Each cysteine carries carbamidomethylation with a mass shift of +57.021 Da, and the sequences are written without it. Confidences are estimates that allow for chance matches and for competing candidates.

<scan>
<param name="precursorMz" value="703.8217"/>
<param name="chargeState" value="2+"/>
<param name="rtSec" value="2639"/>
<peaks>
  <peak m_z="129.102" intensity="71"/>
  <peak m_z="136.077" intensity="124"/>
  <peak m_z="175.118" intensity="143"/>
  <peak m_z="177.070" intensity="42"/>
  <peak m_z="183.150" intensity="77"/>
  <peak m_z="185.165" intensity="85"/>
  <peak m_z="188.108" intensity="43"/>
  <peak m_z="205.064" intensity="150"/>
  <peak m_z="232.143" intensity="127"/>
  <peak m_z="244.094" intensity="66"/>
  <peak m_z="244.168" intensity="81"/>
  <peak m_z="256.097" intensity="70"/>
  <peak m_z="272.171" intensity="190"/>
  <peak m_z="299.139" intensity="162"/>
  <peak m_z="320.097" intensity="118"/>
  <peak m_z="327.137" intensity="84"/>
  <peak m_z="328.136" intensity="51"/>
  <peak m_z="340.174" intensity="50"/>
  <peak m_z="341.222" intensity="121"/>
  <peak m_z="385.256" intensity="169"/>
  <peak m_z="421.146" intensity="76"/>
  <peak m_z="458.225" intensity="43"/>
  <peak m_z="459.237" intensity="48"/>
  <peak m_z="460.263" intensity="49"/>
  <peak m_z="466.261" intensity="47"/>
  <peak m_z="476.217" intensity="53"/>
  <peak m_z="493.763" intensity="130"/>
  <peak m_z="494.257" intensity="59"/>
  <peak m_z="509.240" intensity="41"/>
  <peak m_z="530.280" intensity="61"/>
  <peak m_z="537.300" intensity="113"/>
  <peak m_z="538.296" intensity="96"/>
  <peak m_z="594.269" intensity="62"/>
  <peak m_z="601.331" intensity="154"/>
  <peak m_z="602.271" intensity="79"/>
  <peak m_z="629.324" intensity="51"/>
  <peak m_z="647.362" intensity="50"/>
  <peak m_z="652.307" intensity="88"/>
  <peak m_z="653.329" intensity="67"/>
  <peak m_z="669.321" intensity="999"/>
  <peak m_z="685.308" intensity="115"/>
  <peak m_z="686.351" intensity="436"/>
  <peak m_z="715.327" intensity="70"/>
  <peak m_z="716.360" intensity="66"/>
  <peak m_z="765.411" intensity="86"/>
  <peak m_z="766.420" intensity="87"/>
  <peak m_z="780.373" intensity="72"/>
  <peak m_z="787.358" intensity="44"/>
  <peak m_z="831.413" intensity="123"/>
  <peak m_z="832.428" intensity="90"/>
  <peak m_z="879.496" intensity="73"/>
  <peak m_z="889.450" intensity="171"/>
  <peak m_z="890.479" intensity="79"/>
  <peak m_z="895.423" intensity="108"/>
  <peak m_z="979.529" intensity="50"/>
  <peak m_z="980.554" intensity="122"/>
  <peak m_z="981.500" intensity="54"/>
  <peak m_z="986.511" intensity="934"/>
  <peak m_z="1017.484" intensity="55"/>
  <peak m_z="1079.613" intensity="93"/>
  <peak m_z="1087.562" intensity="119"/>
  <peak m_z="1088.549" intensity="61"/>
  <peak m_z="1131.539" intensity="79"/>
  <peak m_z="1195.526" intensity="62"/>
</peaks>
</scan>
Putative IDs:
1. M[Oxidation]GDTPGGQFDIPR, firm
Modifications: oxidation on M1
Monoisotopic mass: 1405.6296 Da
Precursor error: -0.5 ppm
Backbone bonds with an ion: 9 of 12
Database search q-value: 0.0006
Assignments:
175.118 → y1
272.171 → y2
385.256 → y3
647.362 → y5
832.428 → y7
889.450 → y8
986.511 → y9
493.763 → y9 2+
1087.562 → y10
205.064 → b2
320.097 → b3
421.146 → b4
177.070 → a2

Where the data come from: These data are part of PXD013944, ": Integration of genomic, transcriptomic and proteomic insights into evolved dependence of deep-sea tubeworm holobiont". Experimental condition: organism: Paraescarpia echinospica with endosymbiont; material: trophosome; setting: deep-sea cold seep. Proteins were proteolysed with trypsin. The spectra were recorded on LTQ Orbitrap.